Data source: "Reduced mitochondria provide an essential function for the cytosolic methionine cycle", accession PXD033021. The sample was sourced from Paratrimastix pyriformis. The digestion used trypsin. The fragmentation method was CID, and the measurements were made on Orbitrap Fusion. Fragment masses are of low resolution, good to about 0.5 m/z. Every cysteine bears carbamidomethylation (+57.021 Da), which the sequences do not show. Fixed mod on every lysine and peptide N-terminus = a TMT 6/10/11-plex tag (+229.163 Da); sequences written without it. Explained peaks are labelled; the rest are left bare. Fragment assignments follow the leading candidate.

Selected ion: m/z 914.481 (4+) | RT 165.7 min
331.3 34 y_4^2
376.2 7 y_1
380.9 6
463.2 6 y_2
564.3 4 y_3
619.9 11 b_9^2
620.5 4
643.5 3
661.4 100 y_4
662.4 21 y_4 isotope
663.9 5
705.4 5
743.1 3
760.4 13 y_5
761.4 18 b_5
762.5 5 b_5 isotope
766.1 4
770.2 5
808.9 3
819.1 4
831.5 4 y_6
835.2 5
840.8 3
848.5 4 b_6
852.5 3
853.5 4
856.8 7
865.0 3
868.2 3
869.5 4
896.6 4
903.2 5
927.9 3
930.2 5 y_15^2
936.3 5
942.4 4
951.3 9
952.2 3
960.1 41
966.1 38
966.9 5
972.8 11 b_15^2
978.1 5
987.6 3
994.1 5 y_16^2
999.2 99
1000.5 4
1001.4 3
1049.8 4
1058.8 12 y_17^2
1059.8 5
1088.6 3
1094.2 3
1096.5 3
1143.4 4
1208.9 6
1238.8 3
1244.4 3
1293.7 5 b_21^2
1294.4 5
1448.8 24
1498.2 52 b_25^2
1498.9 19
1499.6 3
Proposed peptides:
- LASIFSENFSTLEQFDIDEAVHTAVPTSK - 99%
PTMs: only the fixed ones; Calculated monoisotopic mass: 3653.8871 Da; Cleavages seen: 14 of 28; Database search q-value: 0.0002; Precursor neutral mass: 3653.895 Da